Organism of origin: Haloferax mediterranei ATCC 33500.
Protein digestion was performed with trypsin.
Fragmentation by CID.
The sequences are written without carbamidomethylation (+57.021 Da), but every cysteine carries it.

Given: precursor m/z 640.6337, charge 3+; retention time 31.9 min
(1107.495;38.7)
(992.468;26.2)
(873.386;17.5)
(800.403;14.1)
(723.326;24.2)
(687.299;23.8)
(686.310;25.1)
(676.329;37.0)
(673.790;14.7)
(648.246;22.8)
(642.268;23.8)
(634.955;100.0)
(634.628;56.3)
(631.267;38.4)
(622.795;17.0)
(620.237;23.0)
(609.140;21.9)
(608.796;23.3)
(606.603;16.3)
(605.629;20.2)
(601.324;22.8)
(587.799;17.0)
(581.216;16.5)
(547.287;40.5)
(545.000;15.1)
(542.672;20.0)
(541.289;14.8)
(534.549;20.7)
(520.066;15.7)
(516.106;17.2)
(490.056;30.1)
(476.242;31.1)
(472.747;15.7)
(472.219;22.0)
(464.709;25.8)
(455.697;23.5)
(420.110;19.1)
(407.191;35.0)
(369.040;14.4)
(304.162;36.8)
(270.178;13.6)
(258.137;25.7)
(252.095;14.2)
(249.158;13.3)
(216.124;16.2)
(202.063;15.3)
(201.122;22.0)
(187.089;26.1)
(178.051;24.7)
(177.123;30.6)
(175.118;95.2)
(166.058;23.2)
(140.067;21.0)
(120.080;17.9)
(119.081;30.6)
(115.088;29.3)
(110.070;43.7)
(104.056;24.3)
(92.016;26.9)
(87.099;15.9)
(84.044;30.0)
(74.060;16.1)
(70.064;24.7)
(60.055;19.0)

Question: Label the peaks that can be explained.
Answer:
74.060	imm(T)
84.044	imm(E-H2O)
110.070	imm(H)
120.080	imm(F)
175.118	y1
304.162	y2
407.191	y7^2
455.697	y8-H2O^2
464.709	y8^2
476.242	y4
547.287	y5
601.324	b5
634.628	parent-H2O^3
634.955	parent-NH3^3
676.329	y6
687.299	b11^2
873.386	b15^2
992.468	b8
1107.495	b9

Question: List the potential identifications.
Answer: {"RELTTFEDDHEATAER": "very high, 99%"}

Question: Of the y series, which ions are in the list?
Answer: y1, y2, y4, y5, y6, y7 and y8.

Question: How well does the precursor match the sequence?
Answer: The computed m/z is 640.6292; the error is therefore +7.1 ppm.

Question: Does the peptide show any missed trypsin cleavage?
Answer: 1, C-terminal to R1.